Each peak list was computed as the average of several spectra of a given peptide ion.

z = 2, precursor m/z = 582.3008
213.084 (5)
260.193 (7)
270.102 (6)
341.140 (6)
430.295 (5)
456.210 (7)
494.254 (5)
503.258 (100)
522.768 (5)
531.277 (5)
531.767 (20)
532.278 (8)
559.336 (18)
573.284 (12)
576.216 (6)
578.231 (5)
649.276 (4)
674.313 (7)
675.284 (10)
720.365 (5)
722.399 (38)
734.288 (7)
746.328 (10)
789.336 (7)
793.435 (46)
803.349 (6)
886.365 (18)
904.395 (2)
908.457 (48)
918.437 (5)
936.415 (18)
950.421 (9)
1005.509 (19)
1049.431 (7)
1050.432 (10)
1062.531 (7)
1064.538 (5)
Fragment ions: 213.084: int. PD | 260.193: y2 | 270.102: int. GPD | 341.140: int. GPDA | 430.295: y4 | 494.254: y9-H2O²⁺ | 503.258: y9²⁺ | 522.768: y10-H2O²⁺ | 531.767: y10²⁺ | 532.278: y10²⁺ M+1 | 559.336: y5 | 573.284: prec-H2O²⁺ | 576.216: int. PDAYE | 675.284: int. PDAYEV | 722.399: y6 | 734.288: b7 | 793.435: y7 | 904.395: b9 | 908.457: y8 | 1005.509: y9 | 1062.531: y10
ID: TGPDAYEVALK (prob. 0.99)
Chemical formula: C52H82N12O18
Theoretical neutral mass: 1162.5870 Da
Matched intensity: 75%
Bonds covered: 8 of 10
Residues the ladder does not order: V8-A9, L10-K11

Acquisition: Source species: Zea mays. Precursors were fragmented using CID.